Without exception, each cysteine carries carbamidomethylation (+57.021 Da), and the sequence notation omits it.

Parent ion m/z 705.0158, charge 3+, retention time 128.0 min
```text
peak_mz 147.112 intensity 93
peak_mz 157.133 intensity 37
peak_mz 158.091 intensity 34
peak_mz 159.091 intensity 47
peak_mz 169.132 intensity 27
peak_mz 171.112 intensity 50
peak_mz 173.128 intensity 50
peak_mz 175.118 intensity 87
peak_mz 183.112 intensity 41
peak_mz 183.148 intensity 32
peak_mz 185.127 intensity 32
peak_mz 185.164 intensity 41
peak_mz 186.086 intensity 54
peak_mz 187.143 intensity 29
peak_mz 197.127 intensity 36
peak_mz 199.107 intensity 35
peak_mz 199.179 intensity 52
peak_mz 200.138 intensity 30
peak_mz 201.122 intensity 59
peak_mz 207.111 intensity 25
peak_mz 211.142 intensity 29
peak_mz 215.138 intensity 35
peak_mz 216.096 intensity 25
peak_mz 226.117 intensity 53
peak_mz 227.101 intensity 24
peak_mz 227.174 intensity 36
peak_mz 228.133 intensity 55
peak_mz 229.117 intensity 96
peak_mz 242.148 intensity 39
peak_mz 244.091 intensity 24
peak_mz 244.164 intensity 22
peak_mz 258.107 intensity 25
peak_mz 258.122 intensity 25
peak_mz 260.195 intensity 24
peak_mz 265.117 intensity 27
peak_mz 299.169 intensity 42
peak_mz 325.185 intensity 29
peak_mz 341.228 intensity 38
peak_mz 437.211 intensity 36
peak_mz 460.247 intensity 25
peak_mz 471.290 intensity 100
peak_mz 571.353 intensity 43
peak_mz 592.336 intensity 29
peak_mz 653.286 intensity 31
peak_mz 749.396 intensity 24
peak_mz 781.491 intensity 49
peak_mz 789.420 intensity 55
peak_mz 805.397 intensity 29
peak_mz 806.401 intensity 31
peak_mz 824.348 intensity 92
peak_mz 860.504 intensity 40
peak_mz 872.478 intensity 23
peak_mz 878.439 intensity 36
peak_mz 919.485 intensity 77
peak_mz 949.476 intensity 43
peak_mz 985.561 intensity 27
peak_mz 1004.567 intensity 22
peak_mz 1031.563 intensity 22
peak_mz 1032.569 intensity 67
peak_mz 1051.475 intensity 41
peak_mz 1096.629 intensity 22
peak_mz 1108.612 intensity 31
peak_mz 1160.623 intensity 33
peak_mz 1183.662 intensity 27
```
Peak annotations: 471.29 (y4), 147.11 (y1), 824.35 (b8), 949.48 (y8), 1051.48 (b10), 878.44 (y7), 437.21 (b4), 749.40 (y6)
Top candidate: HEAVSANDLNLAEFMPQVK (fairly high)
Modifications: none | Precursor error: -2.6 ppm | Bond coverage: 8 of 18 | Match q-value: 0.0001 | Organism: Sparus aurata

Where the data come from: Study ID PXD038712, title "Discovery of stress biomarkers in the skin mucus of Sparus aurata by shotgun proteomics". Derived from Sparus aurata. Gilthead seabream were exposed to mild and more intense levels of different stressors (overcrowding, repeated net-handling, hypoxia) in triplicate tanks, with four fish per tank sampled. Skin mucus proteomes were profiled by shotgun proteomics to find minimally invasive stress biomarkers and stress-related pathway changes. Sample conditions: material: skin mucus; treatment: hypoxia. The proteins were cleaved with trypsin. Instrument of acquisition: Q Exactive.